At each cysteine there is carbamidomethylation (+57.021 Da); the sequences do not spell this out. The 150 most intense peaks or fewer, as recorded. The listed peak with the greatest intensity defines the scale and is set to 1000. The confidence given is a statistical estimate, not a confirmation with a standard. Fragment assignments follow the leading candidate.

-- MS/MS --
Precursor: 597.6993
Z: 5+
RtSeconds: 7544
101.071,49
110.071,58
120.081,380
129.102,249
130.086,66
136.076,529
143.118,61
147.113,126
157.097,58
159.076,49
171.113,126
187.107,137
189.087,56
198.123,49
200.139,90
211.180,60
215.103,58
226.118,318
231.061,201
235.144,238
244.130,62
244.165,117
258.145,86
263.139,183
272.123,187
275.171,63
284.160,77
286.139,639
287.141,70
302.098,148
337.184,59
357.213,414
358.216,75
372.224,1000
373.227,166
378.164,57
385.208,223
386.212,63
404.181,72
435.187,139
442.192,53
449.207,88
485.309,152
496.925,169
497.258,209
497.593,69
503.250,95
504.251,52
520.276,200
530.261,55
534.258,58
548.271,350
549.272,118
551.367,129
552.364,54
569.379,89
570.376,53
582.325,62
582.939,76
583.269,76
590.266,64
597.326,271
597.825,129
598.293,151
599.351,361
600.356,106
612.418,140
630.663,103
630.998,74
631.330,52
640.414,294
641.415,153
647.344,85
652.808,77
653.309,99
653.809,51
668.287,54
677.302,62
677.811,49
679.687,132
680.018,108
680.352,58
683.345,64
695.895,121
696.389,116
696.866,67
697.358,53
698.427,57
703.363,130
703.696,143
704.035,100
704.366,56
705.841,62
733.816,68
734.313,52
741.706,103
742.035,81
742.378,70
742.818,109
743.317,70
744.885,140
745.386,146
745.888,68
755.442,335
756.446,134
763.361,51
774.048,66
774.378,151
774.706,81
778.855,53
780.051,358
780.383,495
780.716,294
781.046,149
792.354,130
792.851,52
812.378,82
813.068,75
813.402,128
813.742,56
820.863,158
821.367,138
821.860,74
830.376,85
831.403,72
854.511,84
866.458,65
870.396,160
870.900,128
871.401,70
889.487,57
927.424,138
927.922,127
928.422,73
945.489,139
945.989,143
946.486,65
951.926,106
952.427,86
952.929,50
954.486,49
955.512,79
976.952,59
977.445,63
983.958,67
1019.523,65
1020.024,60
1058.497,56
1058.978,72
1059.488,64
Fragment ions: immonium Q 101.071; immonium H 110.071; immonium F 120.081; y1-H2O 129.102; y1-NH3 130.086; immonium Y 136.076; a2 143.118; y1 147.113; internal VG 157.097; internal GT 159.076; b2 171.113; internal DV-CO 187.107; internal PQ-CO 198.123; internal DV 215.103; internal PQ 226.118; internal N(+0.98)D 231.061; internal VY-CO 235.144; a3 258.145; internal VY 263.139; internal GDV 272.123; y2 275.171; b3 286.139; b3 M+1 287.141; internal N(+0.98)DA 302.098; a4 357.213; a4 M+1 358.216; y3 372.224; y3 M+1 373.227; internal DVY 378.164; b4 385.208; b4 M+1 386.212; internal GDVY 435.187; y4 485.309; a5 520.276; b5-H2O 530.261; b5 548.271; b5 M+1 549.272; y5-NH3 582.325; y5 599.351; y5 M+1 600.356; y18+++ 630.663; y18+++ M+1 630.998; y18+++ M+2 631.330; b6 647.344; y19+++ 679.687; y19+++ M+1 680.018; y19+++ M+2 680.352; y6 698.427; y20+++ 703.363; y20+++ M+1 703.696; y20+++ M+2 704.035; y20+++ M+3 704.366; y21+++ 741.706; y21+++ M+1 742.035; y7 755.442; y7 M+1 756.446; y22+++ 780.051; y22+++ M+1 780.383; y22+++ M+2 780.716; y22+++ M+3 781.046; y23+++ 813.068; y23+++ M+1 813.402; y23+++ M+2 813.742; y8 854.511; y16++ 866.458; y18++ 945.489; y18++ M+1 945.989; y18++ M+2 946.486
What it could be: {"LGDVYVN(+0.98)DAFGTAHRAHSSMVGVNLPQK": "favoured", "LGDVYVNDAFGTAHRAHSSMVGVNLPQK selected as M+1": "outside chance"}
From protein: Phosphoglycerate kinase 1 (PGK1, P00558) | Organism: Homo sapiens | Observed mass: 2983.460 Da

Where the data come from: The sample was taken from Homo sapiens. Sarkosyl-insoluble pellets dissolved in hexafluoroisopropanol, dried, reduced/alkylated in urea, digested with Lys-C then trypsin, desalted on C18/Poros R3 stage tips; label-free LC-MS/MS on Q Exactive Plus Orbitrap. Conditions of this sample: material: brain; extract: sarkosyl-insoluble fraction; clinical group: Parkinson's disease; method: label-free LC-MS/MS, Q Exactive Plus. Proteins were proteolysed with trypsin. Fragmented by HCD.